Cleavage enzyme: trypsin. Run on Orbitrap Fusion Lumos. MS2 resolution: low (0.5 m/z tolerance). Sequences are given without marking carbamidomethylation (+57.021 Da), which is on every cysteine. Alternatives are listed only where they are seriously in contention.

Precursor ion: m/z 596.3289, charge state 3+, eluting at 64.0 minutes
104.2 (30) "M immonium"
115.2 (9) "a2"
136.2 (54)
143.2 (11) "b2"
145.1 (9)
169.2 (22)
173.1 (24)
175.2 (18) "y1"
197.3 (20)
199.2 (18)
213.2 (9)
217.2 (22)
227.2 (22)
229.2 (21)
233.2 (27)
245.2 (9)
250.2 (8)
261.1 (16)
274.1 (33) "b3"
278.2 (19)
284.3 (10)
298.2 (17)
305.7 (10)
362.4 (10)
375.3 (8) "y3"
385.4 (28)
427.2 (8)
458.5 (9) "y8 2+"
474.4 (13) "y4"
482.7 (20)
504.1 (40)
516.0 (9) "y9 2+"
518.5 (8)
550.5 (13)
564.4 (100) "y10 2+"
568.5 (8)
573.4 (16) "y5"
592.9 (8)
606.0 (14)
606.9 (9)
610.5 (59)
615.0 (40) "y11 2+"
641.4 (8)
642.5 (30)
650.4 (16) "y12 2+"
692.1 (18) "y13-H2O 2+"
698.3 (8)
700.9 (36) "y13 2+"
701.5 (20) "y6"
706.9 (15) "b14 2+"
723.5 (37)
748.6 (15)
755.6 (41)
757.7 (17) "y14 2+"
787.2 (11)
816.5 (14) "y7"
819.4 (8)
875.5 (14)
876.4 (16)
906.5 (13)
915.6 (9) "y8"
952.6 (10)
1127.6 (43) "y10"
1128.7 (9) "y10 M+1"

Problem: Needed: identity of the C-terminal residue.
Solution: Arginine [R].

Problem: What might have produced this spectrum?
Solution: AAMLTATPDVDKVVLSR (prob. 0.99)

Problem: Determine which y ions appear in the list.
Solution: y1, y3, y4, y5, y6, y7, y8, y9, y10, y11, y12, y13 and y14.

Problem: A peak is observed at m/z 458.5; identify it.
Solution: m/z 458.5 is labelled y8 2+, which refers to the last 8 residues (VDKVVLSR), charge 2+.